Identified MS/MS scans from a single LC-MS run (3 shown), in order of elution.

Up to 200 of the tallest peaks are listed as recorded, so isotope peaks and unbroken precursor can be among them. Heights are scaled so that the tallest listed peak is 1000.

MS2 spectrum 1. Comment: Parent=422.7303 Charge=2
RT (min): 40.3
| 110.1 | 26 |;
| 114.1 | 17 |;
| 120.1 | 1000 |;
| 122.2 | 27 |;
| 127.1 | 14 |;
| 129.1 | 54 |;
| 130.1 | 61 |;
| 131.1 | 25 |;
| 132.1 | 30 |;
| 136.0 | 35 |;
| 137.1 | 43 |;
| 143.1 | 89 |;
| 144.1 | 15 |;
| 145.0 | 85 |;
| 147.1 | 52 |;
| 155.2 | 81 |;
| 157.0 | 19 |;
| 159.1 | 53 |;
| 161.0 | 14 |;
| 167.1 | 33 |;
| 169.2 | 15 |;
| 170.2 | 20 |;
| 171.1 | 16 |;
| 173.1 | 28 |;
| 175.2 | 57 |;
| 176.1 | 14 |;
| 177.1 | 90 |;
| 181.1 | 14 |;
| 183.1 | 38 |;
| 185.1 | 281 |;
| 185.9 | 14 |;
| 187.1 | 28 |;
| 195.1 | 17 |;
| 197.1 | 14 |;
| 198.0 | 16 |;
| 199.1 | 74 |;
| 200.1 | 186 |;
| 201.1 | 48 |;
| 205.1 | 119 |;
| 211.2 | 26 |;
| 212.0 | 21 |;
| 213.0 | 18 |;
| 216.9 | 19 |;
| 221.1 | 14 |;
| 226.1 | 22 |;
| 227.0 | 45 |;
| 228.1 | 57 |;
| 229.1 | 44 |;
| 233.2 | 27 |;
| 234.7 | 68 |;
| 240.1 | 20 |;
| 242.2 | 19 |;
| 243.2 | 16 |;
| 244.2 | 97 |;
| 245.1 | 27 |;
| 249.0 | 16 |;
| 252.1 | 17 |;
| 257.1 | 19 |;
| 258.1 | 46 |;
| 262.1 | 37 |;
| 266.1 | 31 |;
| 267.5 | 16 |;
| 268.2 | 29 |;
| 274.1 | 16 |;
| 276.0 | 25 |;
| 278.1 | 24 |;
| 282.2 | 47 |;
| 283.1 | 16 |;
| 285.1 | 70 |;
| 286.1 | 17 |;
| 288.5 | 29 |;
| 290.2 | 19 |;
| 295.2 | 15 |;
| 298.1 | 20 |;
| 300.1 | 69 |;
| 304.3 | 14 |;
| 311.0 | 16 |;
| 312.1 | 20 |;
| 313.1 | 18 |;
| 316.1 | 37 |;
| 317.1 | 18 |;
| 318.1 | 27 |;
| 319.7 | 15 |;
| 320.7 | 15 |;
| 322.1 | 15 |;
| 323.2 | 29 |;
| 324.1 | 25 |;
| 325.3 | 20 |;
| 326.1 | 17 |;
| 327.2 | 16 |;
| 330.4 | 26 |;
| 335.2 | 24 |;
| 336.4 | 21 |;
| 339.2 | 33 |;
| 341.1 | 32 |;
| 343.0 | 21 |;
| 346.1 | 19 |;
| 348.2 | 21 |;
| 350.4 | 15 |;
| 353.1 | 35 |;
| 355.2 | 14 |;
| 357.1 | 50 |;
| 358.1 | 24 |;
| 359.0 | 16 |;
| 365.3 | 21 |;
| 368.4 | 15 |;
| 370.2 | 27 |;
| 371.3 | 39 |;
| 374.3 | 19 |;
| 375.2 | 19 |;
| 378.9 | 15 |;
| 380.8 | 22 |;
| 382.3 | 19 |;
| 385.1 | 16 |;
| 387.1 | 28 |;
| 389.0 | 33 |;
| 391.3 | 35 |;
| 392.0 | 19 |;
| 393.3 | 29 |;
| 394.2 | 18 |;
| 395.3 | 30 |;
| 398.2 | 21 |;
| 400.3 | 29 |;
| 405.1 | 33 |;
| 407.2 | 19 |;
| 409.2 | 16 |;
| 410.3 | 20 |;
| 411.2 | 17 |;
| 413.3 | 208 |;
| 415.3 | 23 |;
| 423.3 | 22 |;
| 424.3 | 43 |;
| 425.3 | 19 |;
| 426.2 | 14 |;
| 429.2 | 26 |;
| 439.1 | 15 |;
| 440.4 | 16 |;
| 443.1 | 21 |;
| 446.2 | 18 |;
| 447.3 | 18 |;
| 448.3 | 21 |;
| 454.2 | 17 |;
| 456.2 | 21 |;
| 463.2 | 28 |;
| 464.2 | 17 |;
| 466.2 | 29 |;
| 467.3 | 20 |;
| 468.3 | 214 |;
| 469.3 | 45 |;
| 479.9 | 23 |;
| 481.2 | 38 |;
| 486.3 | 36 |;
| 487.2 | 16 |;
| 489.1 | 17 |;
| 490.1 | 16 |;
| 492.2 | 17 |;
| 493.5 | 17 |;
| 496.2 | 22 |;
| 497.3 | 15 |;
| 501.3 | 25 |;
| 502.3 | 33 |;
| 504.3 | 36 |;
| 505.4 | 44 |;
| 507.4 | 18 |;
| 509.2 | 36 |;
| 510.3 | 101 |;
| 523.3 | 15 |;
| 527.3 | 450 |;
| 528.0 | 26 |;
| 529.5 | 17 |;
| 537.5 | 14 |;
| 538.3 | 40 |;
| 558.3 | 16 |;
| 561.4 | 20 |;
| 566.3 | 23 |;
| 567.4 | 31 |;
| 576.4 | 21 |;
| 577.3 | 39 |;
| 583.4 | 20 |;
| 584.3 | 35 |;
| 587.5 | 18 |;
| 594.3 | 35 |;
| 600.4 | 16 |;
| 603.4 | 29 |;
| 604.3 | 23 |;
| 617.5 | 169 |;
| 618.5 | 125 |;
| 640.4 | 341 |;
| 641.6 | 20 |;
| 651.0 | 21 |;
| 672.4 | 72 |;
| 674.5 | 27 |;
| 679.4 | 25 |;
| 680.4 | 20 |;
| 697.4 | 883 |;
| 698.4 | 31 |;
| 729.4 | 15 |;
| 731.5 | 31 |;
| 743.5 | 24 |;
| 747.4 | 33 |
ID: FGLNIDR(+10)
Chance of being right: 99%
Theoretical neutral mass: 843.4478 Da
Intensity explained: 28%
Interpreted peaks: 177.1 [a2], 185.1 [y1], 187.1 [b2-H2O], 205.1 [b2], 318.1 [b3], 413.3 [y3], 510.3 [y4-NH3], 527.3 [y4], 640.4 [y5], 641.6 [y5 isotope], 679.4 [y6-H2O], 697.4 [y6], 698.4 [y6 isotope]

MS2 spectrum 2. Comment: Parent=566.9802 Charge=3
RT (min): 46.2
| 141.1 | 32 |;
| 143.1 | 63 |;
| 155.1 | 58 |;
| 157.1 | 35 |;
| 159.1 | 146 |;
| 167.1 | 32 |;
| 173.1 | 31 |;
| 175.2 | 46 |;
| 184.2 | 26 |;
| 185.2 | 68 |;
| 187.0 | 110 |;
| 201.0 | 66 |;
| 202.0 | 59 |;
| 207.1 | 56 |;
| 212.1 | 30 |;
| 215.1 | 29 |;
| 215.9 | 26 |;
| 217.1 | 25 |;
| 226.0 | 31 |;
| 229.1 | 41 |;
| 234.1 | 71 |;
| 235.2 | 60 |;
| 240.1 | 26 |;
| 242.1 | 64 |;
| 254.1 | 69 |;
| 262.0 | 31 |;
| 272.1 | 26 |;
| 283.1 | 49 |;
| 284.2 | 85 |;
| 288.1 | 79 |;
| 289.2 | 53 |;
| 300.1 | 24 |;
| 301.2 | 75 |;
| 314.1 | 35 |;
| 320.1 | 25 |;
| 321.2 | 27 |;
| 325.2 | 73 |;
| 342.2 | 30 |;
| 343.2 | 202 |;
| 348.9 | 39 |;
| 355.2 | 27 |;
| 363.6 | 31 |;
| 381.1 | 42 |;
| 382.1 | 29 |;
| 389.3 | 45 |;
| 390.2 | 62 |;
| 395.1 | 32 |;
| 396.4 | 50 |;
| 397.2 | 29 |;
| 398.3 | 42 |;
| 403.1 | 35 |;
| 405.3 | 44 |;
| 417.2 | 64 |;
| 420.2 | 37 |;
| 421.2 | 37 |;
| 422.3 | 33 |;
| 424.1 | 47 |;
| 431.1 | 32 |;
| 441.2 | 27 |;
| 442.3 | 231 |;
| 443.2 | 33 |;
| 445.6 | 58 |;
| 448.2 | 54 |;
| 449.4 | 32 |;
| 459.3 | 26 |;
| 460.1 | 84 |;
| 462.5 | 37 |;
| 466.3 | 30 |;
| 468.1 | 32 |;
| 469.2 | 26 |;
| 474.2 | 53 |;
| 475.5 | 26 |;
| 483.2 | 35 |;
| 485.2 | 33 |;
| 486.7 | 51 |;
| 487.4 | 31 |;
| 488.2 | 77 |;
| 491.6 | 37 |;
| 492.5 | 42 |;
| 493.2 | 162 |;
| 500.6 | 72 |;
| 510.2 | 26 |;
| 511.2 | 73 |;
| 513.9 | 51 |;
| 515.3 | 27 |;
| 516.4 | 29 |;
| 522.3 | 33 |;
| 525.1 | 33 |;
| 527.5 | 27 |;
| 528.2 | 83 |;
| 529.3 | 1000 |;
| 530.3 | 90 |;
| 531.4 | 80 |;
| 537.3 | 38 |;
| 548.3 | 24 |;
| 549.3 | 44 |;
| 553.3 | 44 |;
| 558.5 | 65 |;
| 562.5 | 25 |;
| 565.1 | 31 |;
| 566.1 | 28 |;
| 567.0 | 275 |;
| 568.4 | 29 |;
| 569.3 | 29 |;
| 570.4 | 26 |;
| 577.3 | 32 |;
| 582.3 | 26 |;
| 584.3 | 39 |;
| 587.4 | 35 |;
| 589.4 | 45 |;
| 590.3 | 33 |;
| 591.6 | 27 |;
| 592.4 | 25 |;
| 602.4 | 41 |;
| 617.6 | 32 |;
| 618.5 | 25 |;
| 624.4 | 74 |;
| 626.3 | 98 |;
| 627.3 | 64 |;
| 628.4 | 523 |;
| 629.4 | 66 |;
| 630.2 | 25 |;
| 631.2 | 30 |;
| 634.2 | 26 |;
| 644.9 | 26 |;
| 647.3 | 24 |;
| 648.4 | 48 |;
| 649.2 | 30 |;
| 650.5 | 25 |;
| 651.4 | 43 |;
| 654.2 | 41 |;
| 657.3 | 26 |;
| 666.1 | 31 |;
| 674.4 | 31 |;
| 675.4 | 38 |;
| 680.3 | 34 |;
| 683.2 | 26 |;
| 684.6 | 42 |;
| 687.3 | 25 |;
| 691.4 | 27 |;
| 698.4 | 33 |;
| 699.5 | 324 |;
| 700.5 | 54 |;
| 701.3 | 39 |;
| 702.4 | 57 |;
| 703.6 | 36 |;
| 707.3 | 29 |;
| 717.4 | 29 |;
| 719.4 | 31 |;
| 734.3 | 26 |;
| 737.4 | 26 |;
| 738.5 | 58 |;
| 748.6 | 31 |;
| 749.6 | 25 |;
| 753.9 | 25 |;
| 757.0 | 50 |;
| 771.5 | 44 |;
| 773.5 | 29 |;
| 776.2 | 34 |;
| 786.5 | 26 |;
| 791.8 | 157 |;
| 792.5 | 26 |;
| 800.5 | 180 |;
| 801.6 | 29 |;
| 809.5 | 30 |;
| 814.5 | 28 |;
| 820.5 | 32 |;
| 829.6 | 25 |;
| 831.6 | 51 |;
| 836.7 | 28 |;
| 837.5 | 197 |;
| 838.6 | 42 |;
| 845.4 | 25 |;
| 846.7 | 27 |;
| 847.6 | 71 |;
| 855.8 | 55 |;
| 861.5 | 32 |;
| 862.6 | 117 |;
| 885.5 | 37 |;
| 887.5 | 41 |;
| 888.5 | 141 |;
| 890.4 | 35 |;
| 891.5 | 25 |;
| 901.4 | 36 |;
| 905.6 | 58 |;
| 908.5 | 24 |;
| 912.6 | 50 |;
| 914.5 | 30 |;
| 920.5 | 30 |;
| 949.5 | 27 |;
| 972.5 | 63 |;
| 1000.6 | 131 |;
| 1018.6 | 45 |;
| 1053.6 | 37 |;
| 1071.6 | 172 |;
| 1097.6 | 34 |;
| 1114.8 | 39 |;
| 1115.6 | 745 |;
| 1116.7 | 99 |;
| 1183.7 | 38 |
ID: VSNFK(+8)PGVYAVSVTGR(+10)
Chance of being right: 99%
Theoretical neutral mass: 1697.9220 Da
Intensity explained: 40%
Interpreted peaks: 159.1 [a2], 185.2 [y1], 187.0 [b2], 284.2 [b3-NH3], 301.2 [b3], 343.2 [y3], 442.3 [y4], 443.2 [y4 isotope], 448.2 [b4], 529.3 [y5], 530.3 [y5 isotope], 584.3 [b5], 626.3 [y12²⁺], 628.4 [y6], 699.5 [y7], 700.5 [y7 isotope], 738.5 [b7], 800.5 [y15²⁺], 837.5 [b8], 838.6 [b8 isotope], 862.6 [y8], 1000.6 [b9], 1071.6 [b10], 1115.6 [y11], 1116.7 [y11 isotope]

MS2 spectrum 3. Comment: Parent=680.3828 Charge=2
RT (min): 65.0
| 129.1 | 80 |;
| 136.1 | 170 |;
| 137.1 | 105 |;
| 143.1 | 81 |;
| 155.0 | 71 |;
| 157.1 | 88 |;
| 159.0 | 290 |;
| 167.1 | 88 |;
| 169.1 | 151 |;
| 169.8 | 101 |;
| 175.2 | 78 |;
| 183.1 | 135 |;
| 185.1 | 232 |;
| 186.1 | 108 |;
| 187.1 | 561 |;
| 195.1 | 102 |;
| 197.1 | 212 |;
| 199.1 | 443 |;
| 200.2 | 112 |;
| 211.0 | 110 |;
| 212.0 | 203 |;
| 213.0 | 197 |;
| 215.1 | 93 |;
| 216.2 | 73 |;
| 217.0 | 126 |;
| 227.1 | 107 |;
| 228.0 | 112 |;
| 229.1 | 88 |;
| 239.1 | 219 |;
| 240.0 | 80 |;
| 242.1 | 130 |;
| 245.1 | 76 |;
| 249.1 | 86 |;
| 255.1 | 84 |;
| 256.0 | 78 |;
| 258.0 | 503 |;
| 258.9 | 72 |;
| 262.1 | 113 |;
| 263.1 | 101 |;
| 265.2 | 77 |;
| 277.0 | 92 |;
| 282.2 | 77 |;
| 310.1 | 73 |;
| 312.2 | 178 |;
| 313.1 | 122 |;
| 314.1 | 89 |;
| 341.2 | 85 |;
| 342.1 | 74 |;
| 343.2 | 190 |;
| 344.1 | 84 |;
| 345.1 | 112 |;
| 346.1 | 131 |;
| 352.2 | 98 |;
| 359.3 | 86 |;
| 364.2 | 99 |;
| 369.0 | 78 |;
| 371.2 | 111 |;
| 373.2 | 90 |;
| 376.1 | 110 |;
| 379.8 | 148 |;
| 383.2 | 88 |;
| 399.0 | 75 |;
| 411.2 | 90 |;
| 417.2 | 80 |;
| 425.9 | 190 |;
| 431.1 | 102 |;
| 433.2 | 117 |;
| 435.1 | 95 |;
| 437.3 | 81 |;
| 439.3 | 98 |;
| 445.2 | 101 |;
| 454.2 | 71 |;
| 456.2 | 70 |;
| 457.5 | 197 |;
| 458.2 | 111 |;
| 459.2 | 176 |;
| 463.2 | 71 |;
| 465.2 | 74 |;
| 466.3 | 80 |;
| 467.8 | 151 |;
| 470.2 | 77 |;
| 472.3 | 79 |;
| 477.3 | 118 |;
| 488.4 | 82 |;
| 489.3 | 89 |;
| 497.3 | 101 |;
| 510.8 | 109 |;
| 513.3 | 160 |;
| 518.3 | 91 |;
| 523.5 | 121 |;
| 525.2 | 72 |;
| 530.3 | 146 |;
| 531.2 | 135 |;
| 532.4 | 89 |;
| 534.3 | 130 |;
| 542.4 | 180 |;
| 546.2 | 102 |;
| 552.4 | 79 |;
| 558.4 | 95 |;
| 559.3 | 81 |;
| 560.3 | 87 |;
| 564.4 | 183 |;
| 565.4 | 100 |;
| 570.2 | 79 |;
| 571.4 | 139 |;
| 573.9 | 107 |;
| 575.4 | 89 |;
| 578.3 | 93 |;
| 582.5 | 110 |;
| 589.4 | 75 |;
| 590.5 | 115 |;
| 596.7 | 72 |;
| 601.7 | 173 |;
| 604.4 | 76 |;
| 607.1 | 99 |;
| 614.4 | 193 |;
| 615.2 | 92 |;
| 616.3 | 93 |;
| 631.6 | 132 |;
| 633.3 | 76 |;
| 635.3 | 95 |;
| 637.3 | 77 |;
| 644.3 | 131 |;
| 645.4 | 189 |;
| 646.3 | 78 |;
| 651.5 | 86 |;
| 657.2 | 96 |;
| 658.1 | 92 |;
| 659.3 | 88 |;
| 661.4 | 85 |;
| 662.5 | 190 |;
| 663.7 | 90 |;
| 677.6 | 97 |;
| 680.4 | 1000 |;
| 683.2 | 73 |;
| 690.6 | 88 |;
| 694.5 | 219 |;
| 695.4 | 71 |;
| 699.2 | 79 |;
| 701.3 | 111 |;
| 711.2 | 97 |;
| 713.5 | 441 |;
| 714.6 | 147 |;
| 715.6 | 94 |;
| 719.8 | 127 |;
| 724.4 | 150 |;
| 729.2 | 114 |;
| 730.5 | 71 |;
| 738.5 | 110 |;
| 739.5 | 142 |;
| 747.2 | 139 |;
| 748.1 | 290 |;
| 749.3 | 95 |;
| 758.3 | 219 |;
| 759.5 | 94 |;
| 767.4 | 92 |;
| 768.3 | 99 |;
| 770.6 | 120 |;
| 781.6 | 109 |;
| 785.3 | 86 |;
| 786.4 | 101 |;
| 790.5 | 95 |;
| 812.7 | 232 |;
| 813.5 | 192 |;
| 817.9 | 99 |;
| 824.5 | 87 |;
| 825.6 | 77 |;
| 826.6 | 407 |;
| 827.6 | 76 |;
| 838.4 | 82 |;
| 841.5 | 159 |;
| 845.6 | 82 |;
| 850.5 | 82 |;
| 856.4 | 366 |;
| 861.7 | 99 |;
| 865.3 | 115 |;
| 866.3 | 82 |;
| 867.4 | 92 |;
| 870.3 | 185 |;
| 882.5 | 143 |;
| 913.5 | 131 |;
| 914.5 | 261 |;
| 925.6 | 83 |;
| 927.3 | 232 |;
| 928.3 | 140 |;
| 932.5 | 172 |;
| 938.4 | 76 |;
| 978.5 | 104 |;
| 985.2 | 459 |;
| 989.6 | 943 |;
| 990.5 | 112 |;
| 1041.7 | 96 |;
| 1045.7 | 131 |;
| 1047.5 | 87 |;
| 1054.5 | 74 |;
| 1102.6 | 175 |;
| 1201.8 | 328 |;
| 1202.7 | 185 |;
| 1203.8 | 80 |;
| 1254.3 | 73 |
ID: DAAIYLVTSLASK(+8)
Chance of being right: 99%
Theoretical neutral mass: 1358.7537 Da
Intensity explained: 18%
Interpreted peaks: 136.1 [immonium Y], 159.0 [a2], 169.1 [b2-H2O], 187.1 [b2], 242.1 [y2], 258.0 [b3], 343.2 [a4], 371.2 [b4], 513.3 [y5], 534.3 [b5], 614.4 [y6], 713.5 [y7], 714.6 [y7 isotope], 826.6 [y8], 827.6 [y8 isotope], 989.6 [y9], 990.5 [y9 isotope], 1047.5 [b10], 1102.6 [y10]

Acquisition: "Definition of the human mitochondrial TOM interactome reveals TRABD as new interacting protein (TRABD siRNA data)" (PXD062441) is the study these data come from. The biological source of the sample is Homo sapiens. SILAC-labelled HEK293 Flp-In T-REx cells, siRNA knockdown for 72 h, equal lysate amounts mixed, urea lysis, reduction/alkylation, tryptic in-solution digestion; Vanquish Neo UHPLC coupled to Orbitrap Ascend Tribrid. Sample details: strain: HEK293 Flp-In T-REx; material: whole cell lysate; medium: SILAC DMEM high glucose with 10% dialyzed FBS; time: 72 h after siRNA transfection; silac mix: TRABD siRNA versus non-targeting siRNA. The sample was digested using trypsin. Fragmentation was carried out by HCD, with Orbitrap Ascend as the instrument. Expect fragment mass errors of up to 0.5 m/z.